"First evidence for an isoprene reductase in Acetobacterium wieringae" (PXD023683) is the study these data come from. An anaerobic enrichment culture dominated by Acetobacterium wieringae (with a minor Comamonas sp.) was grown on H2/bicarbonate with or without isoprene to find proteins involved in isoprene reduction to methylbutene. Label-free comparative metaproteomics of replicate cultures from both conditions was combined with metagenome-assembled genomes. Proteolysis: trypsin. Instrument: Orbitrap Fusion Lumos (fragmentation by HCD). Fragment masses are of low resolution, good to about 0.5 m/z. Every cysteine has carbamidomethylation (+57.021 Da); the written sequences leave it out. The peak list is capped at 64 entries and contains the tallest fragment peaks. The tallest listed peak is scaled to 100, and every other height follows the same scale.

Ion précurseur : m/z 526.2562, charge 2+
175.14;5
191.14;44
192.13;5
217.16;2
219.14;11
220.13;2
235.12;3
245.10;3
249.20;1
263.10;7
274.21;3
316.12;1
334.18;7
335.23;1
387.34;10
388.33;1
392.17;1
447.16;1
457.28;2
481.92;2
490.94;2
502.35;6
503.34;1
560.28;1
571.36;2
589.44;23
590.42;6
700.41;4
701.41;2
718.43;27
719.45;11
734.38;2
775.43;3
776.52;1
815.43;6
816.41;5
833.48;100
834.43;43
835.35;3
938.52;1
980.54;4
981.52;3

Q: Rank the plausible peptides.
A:
#1 AFDESDLVR, 99%

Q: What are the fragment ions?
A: 175.14 y1, 191.14 a2, 219.14 b2, 274.21 y2, 334.18 b3, 387.34 y3, 388.33 y3 M+1, 490.94 y8++, 502.35 y4, 503.34 y4 M+1, 571.36 y5-H2O, 589.44 y5, 590.42 y5 M+1, 700.41 y6-H2O, 718.43 y6, 719.45 y6 M+1, 815.43 y7-H2O, 833.48 y7, 834.43 y7 M+1, 980.54 y8, 981.52 y8 M+1

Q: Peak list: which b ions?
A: b2 and b3.

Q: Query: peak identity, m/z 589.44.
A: m/z 589.44 is due to y5, that is, the last 5 residues (SDLVR), charge 1+.